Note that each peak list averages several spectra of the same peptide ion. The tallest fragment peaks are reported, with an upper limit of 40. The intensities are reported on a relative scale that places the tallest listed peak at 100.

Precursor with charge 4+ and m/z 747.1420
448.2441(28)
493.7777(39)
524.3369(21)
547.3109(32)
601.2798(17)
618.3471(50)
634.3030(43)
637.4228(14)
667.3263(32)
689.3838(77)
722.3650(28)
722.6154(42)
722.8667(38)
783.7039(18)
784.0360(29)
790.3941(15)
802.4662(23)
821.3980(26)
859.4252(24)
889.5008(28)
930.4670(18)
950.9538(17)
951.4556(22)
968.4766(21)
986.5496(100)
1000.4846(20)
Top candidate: VPTIILGMDVSHGSPGHSDVPSIAAVVSSR
How sure: 90%
Other candidates: none
Modified residues: none | Elemental formula: C129H213N37O42S | Matched intensity: 91% | Bond coverage: 12 of 29 | Stretches of unproven order: P2-I5, G7-S11, H12-D19, V27-R30
Annotation: 986.5496 y10, 689.3838 y7, 618.3471 y6, 634.3030 b19^3, 722.6154 y29^4 M+1, 493.7777 y10^2, 722.8667 y29^4 M+2, 667.3263 b20^3, 547.3109 y5, 784.0360 y24^3 M+1, 448.2441 y4, 889.5008 y9, 722.3650 y29^4, 821.3980 y25^3, 802.4662 y8, 951.4556 b19^2 M+1, 524.3369 b5, 1000.4846 b20^2, 783.7039 y24^3, 930.4670 y19^2, 950.9538 b19^2, 637.4228 b6

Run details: organism=Zea mays. The peptide ions were fragmented by CID.